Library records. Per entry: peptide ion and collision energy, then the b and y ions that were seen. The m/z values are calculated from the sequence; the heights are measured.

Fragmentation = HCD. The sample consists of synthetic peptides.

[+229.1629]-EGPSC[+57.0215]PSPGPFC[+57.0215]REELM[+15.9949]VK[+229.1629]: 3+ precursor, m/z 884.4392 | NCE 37
1) 359.213 | 1.00 "b1"
2) 376.276 | 0.70 "y1"
3) 416.234 | 0.51 "b2"
4) 475.344 | 0.31 "y2"
5) 513.287 | 0.08 "b3"
6) 600.319 | 0.30 "b4"
7) 622.380 | 0.06 "y3"
8) 735.464 | 0.06 "y4"
9) 760.350 | 0.63 "b5"
10) 805.915 | 0.03 "y11^2"
11) 829.884 | 0.11 "b13^2"
12) 854.442 | 0.10 "y12^2"
13) 894.406 | 0.08 "b14^2"
14) 944.435 | 0.50 "b7"
15) 946.484 | 0.10 "y14^2"
16) 958.927 | 0.21 "b15^2"
17) 1015.469 | 0.09 "b16^2"
18) 1070.015 | 0.03 "y16^2"
19) 1098.509 | 0.15 "b9"
20) 1138.521 | 0.04 "b18^2"
21) 1147.052 | 0.04 "y18^2"

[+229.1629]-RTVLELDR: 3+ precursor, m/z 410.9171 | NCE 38
1) 175.119 | 1.00 "y1"
2) 193.639 | 0.16 "b1^2"
3) 244.163 | 0.14 "b2^2"
4) 290.146 | 0.12 "y2"
5) 293.697 | 0.08 "b3^2"
6) 350.239 | 0.13 "b4^2"
7) 386.271 | 0.02 "b1"
8) 403.230 | 0.31 "y3"
9) 414.761 | 0.50 "b5^2"
10) 471.303 | 0.11 "b6^2"
11) 528.816 | 0.18 "b7^2"
12) 532.273 | 0.31 "y4"
13) 586.387 | 0.02 "b3"
14) 645.357 | 0.17 "y5"
15) 699.471 | 0.02 "b4"
16) 744.425 | 0.04 "y6"
17) 828.514 | 0.04 "b5"
18) 845.473 | 0.04 "y7"

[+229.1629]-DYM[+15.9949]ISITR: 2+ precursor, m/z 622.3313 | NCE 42
1) 175.119 | 1.00 "y1"
2) 276.167 | 0.11 "y2"
3) 345.197 | 0.73 "b1"
4) 389.251 | 0.10 "y3"
5) 476.283 | 0.12 "y4"
6) 508.260 | 0.42 "b2"
7) 589.367 | 0.13 "y5"
8) 655.296 | 0.17 "b3"
9) 768.380 | 0.05 "b4"
10) 855.412 | 0.06 "b5"

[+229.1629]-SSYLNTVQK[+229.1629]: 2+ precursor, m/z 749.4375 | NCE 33
1) 317.202 | 0.47 "b1"
2) 376.276 | 0.82 "y1"
3) 404.234 | 0.46 "b2"
4) 504.334 | 1.00 "y2"
5) 567.298 | 0.67 "b3"
6) 603.403 | 0.43 "y3"
7) 680.382 | 0.69 "b4"
8) 704.450 | 0.43 "y4"
9) 794.425 | 0.50 "b5"
10) 818.493 | 0.71 "y5"
11) 895.472 | 0.44 "b6"
12) 931.577 | 0.36 "y6"
13) 994.541 | 0.45 "b7"
14) 1094.641 | 0.22 "y7"
15) 1122.599 | 0.29 "b8"
16) 1181.673 | 0.20 "y8"

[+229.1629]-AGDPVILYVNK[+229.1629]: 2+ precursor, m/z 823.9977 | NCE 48
1) 301.207 | 0.16 "b1"
2) 358.229 | 0.14 "b2"
3) 376.276 | 0.11 "y1"
4) 473.256 | 1.00 "b3"
5) 490.319 | 0.12 "y2"
6) 570.308 | 0.13 "b4"
7) 589.387 | 0.08 "y3"
8) 669.377 | 0.24 "b5"
9) 752.450 | 0.05 "y4"
10) 782.461 | 0.13 "b6"
11) 865.534 | 0.03 "y5"
12) 895.545 | 0.04 "b7"
13) 978.619 | 0.01 "y6"

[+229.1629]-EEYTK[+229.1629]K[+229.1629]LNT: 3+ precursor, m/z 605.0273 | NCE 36
1) 234.108 | 0.03 "y2"
2) 359.213 | 1.00 "b1"
3) 488.255 | 0.87 "b2"
4) 531.358 | 0.27 "y5^2"
5) 555.316 | 0.30 "b5^2"
6) 581.882 | 0.23 "y6^2"
7) 651.319 | 0.27 "b3"
8) 663.413 | 0.47 "y7^2"
9) 704.450 | 0.27 "y4"
10) 727.935 | 0.43 "y8^2"
11) 733.945 | 0.10 "b6^2"
12) 752.366 | 0.13 "b4"
13) 790.487 | 0.07 "b7^2"
14) 1061.708 | 0.03 "y5"
15) 1109.624 | 0.03 "b5"
16) 1162.756 | 0.03 "y6"

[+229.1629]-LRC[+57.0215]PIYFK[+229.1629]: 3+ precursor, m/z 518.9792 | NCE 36
1) 250.181 | 0.37 "b2^2"
2) 262.176 | 0.04 "y2^2"
3) 330.197 | 0.32 "b3^2"
4) 343.254 | 0.06 "b1"
5) 343.707 | 0.02 "y3^2"
6) 376.276 | 0.52 "y1"
7) 378.723 | 0.14 "b4^2"
8) 400.249 | 0.01 "y4^2"
9) 435.265 | 0.30 "b5^2"
10) 448.776 | 0.01 "y5^2"
11) 499.355 | 0.12 "b2"
12) 516.797 | 0.22 "b6^2"
13) 523.344 | 0.78 "y2"
14) 528.791 | 0.02 "y6^2"
15) 590.331 | 0.07 "b7^2"
16) 606.842 | 0.04 "y7^2"
17) 659.386 | 0.02 "b3"
18) 686.407 | 1.00 "y3"
19) 756.439 | 0.01 "b4"
20) 799.492 | 0.09 "y4"
21) 869.523 | 0.08 "b5"
22) 896.544 | 0.27 "y5"
23) 1032.586 | 0.08 "b6"
24) 1056.575 | 0.06 "y6"
25) 1179.655 | 0.03 "b7"

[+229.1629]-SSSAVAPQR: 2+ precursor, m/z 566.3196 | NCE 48
1) 175.119 | 0.60 "y1"
2) 317.202 | 0.07 "b1"
3) 400.230 | 0.21 "y3"
4) 404.234 | 0.08 "b2"
5) 471.267 | 0.13 "y4"
6) 491.266 | 0.39 "b3"
7) 562.303 | 1.00 "b4"
8) 570.336 | 0.09 "y5"
9) 641.373 | 0.07 "y6"
10) 661.372 | 0.58 "b5"
11) 732.409 | 0.23 "b6"
12) 815.437 | 0.07 "y8"
13) 957.520 | 0.09 "b8"